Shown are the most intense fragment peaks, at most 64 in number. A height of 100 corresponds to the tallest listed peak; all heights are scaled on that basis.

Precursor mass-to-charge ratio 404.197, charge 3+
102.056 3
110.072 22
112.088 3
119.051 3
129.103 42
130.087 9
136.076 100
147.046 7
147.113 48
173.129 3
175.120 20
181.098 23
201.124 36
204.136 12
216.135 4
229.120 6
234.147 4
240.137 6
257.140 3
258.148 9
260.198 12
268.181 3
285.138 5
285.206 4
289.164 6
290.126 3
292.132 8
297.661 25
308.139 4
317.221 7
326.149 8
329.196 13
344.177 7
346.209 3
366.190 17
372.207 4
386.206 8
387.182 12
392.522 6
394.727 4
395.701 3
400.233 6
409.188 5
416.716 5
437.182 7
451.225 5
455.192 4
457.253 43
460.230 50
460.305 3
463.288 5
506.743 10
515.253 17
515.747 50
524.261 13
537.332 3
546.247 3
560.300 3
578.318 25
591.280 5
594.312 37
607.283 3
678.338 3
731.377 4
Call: YQSTHHGAPGR [almost certain]
Share of listed intensity explained: 54%; Protein: Dolichyl-phosphate-mannose-protein mannosyltransferase family protein (DVU_0635, Q72EE3); Protein positions: 496-506; Measured neutral mass: 1209.569 Da
Peak identities:
175.120  y1
329.196  y3
400.233  y4
457.253  y5
594.312  y6
297.661  y6++
731.377  y7
366.190  y7++
416.716  y8++
460.230  y9++
524.261  y10++
292.132  b2
451.225  y9-H2O++
515.253  y10-H2O++
515.747  y10-NH3++
308.139  int. STH-H2O
326.149  int. STH
110.072  H immonium
112.088  R-NH3 immonium
136.076  Y immonium

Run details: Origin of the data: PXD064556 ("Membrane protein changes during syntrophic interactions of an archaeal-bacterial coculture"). The study's record names Nitratidesulfovibrio vulgaris str. Hildenborough and Methanococcus maripaludis S2. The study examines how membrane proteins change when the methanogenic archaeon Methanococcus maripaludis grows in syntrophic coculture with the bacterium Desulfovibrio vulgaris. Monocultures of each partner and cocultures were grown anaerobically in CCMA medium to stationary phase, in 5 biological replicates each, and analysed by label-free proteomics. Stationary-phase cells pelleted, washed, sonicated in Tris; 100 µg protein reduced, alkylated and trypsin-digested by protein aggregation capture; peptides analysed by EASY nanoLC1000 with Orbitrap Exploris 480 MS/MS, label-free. Sample conditions: material: whole cells; medium: CCMA medium, anaerobic, 37 °C; time: stationary phase. Digestion protease: trypsin. Spectra were acquired by HCD fragmentation; the instrument was Orbitrap Exploris 480.